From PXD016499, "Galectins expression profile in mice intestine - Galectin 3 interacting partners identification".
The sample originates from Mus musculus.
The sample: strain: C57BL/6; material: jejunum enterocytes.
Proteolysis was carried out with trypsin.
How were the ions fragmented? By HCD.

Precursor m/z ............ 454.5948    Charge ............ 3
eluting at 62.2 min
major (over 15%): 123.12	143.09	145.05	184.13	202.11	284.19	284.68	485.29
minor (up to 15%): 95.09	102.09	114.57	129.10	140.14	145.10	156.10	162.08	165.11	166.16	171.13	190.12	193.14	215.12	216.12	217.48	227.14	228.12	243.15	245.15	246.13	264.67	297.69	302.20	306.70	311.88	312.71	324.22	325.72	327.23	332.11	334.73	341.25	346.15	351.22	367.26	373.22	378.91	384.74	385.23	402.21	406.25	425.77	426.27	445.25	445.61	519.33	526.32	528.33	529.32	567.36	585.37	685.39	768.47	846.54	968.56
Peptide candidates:
* ATDDITLLPFKK [low]
Neutral mass: 1360.763 Da
Ions assigned: y1-H2O+ = 129.10 | a2+ = 145.10 | y4+ = 519.33 | y9-NH3++ = 529.32 | y7+ = 846.54